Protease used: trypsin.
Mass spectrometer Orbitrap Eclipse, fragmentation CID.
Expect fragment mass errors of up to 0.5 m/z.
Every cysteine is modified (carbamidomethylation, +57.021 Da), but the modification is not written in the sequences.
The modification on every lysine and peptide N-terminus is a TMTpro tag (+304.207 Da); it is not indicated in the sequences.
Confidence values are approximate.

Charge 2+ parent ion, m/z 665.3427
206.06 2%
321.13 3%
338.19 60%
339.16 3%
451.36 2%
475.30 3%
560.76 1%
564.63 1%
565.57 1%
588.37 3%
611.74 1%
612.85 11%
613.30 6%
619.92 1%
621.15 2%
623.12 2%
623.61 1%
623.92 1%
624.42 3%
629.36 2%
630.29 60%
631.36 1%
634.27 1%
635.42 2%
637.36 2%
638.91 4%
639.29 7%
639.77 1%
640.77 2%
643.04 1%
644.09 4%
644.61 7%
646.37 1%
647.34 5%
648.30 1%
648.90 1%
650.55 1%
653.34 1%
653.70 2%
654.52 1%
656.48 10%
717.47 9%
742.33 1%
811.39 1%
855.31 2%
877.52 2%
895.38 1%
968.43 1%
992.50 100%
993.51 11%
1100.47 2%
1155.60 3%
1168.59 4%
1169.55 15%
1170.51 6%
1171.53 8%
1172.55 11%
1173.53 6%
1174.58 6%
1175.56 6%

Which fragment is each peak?
992.50	b6
338.19	y2
993.51	b6 isotope
656.48	prec-H2O(2+)
717.47	b4
613.30	y4
321.13	y2-NH3
588.37	b3
1155.60	b7
475.30	b2
877.52	b5

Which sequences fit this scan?
GLLECDYR 0.99

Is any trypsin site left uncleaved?
Zero missed sites.